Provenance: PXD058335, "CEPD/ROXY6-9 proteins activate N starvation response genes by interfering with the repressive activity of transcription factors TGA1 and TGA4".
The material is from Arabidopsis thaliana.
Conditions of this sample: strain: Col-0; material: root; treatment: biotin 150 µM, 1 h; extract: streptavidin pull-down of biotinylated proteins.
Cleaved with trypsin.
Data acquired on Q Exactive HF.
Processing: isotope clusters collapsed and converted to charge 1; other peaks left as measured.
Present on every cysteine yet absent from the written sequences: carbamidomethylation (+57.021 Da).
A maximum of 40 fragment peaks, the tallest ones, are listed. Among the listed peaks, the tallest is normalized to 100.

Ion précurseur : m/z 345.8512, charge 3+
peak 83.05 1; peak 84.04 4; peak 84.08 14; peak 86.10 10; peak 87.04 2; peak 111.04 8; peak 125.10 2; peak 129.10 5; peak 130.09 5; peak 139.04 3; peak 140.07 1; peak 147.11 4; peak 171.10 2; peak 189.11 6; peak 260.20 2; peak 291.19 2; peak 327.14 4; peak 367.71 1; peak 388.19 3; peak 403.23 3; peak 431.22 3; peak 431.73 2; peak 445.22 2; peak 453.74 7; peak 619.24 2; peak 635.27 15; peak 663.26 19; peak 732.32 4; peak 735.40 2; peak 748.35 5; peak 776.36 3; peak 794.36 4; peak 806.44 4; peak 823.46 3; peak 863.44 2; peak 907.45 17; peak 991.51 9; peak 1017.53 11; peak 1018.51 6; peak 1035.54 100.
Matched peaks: {"y1": 147.11, "y2": 260.20, "y6": 794.36, "y7": 907.45, "b6": 776.36, "b7++": 445.22, "y1-H2O": 129.10, "y1-NH3": 130.09, "a6": 748.35, "prec": 1035.54, "immonium E-H2O": 84.04, "immonium K-NH3": 84.08, "immonium L/I": 86.10}
Putative IDs:
1. KIEEM(ox)ELK - strong, 90%
PTMs: oxidation on M5 | Formula: C44H78N10O16S | Order not shown by the fragments: E3-E6